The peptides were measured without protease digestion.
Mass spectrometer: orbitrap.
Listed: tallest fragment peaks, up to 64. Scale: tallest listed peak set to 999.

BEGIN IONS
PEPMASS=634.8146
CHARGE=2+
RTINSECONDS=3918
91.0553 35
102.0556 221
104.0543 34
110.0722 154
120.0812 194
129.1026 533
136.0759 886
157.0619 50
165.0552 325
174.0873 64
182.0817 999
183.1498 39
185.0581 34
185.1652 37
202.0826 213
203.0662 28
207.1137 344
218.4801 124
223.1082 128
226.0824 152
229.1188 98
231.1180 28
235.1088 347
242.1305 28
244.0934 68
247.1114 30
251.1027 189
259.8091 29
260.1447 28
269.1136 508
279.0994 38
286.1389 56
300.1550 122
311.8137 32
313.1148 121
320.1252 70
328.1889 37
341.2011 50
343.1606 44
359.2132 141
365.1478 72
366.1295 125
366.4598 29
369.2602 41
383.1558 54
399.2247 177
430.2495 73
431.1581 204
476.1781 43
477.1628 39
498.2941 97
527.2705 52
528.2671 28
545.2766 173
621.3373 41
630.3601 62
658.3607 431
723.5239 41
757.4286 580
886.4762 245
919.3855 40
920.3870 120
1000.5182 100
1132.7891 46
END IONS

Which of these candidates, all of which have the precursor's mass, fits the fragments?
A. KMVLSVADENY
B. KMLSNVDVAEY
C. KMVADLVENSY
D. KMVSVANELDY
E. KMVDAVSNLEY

C, i.e. KMVADLVENSY.

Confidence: almost certain
Fragment annotation:
- 102.0556: imm E
- 104.0543: imm M
- 136.0759: imm Y
- 174.0873: internal NS-28
- 182.0817: y1
- 202.0826: internal NS
- 226.0824: internal EN-18
- 229.1188: internal DL
- 231.1180: internal MV
- 242.1305: b2-18
- 244.0934: internal EN
- 251.1027: y2-18
- 260.1447: b2
- 269.1136: y2
- 286.1389: internal VAD
- 300.1550: internal ADL
- 328.1889: internal DLV
- 341.2011: b3-18
- 343.1606: internal VEN
- 359.2132: b3
- 365.1478: y3-18
- 366.1295: y3-17
- 383.1558: y3
- 399.2247: internal VADL
- 430.2495: b4
- 527.2705: b5-18
- 545.2766: b5
- 658.3607: b6
- 757.4286: b7
- 886.4762: b8
- 1000.5182: b9